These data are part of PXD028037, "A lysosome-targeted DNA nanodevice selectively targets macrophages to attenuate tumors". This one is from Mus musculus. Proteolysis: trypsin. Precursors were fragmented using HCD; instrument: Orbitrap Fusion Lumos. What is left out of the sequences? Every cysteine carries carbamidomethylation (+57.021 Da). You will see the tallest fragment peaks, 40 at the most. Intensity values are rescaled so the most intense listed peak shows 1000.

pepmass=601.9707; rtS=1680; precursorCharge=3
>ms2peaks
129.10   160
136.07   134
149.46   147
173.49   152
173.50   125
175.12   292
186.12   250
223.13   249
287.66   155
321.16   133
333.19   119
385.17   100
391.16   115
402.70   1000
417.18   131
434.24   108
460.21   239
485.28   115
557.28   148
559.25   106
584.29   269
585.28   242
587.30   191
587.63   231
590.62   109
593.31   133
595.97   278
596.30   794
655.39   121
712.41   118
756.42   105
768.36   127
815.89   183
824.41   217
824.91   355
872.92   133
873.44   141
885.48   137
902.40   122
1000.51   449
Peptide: RLQSIGTEN[Deamidated]TEENRR
Conf.: almost certain
Chemical formula: C71H122N26O29
Monoisotopic mass: 1802.8871 Da
Error: +1.8 ppm
Matched intensity: 59%
Observed mass: 1802.890 Da
Order not shown by the fragments: L2-S4, I5-G6, T7-E8, T10-E11, N13-R14
Ion assignments:
| m/z | ion |
|---|---|
| 175.12 | y1 |
| 223.13 | y3(2+) |
| 287.66 | y4(2+) |
| 402.70 | y6(2+) |
| 460.21 | y7(2+) |
| 824.41 | y14(2+) |
| 485.28 | b4 |
| 655.39 | b6 |
| 885.48 | b8 |
| 1000.51 | b9 |
| 557.28 | y4-NH3 |
| 902.40 | y7-NH3 |
| 815.89 | y14-NH3(2+) |
| 434.24 | b8-H2O(2+) |
| 595.97 | precursor-H2O(3+) |
| 596.30 | precursor-NH3(3+) |
| 824.91 | y14(2+) iso1 |